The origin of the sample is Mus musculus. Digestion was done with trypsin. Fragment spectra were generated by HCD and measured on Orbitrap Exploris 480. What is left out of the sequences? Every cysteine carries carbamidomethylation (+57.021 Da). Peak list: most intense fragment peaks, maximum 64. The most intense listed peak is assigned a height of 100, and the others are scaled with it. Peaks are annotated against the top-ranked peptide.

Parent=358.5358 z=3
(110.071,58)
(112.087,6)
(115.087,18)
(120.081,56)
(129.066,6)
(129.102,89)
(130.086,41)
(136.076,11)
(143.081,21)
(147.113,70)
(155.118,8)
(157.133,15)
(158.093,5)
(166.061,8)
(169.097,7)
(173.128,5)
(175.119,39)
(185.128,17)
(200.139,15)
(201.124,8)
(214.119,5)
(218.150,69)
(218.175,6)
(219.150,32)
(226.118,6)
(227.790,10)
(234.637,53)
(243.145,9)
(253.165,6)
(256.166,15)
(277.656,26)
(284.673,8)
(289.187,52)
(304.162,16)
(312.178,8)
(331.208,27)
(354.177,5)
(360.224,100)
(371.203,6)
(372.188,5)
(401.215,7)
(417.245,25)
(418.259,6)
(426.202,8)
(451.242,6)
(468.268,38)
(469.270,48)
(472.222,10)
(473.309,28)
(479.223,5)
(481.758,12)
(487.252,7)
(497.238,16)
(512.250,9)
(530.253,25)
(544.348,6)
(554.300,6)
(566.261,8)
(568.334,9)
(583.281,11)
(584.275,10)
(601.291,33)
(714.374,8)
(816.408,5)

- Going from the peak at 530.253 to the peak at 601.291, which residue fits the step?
  gap=71.038; residue=alanine (A); residue mass=71.037

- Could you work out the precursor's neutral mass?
  The m/z less the proton mass (1.00728), all multiplied by 3, is 1072.586 Da.

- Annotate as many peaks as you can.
  147.113 = y1, 218.150 = y2, 289.187 = y3, 360.224 = y4, 473.309 = y5, 544.348 = y6, 243.145 = b2, 372.188 = b3, 530.253 = b5, 601.291 = b6, 714.374 = b7, 129.102 = y1-H2O, 130.086 = y1-NH3, 200.139 = y2-H2O, 201.124 = y2-NH3, 226.118 = b2-NH3, 354.177 = b3-H2O, 512.250 = b5-H2O, 583.281 = b6-H2O, 214.119 = AAA internal, 256.166 = ALA internal

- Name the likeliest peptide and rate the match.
  #1 NKETGALAAAK [0.99]

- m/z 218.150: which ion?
  m/z 218.150 = y2; the last 2 residues (AK), charge 1+.

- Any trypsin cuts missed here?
  1: after K2.

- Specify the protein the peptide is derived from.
  Serine/threonine-protein kinase 10 (Stk10, O55098), residues 55 to 65.